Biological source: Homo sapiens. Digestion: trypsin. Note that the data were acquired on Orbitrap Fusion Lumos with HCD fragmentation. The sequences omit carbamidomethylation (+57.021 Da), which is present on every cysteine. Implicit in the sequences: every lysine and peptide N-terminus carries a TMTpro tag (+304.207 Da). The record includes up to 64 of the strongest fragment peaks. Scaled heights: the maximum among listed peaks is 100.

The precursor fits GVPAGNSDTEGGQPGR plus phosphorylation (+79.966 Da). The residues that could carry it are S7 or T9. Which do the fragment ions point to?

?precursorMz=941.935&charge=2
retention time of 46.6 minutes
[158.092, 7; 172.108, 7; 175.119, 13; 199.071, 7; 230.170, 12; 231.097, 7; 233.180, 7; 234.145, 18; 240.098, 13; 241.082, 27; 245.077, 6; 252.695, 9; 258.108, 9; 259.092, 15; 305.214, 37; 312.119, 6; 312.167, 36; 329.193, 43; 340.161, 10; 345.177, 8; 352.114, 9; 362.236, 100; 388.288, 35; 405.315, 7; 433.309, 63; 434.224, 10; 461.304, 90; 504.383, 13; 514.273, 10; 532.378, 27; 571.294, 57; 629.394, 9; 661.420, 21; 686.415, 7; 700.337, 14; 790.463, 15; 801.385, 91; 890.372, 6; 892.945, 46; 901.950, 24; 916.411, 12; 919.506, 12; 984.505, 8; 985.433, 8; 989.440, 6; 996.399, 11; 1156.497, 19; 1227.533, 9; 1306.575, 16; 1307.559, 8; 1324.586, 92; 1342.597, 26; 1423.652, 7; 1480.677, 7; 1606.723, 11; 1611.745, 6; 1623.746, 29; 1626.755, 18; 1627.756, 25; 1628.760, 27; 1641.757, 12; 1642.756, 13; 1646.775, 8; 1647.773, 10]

The site is S7, and the peptide is written GVPAGNS(ph)DTEGGQPGR. Putting the modification on S7 matches y8 at 801.385 and y9 at 916.411; putting it on T9 does not.

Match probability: 99%
Peak assignments:
175.119 → y1
329.193 → y3
514.273 → y5
571.294 → y6
700.337 → y7
801.385 → y8
916.411 → y9
362.236 → b1
461.304 → b2
629.394 → b4
686.415 → b5
158.092 → y1-NH3
312.167 → y3-NH3
985.433 → y10-H3PO4
1156.497 → y12-H3PO4
1227.533 → y13-H3PO4
1324.586 → y14-H3PO4
1423.652 → y15-H3PO4
984.505 → b8-H3PO4
433.309 → a2
892.945 → prec-H3PO4^2
231.097 → internal TE
340.161 → internal PAGN
305.214 → cleaved tag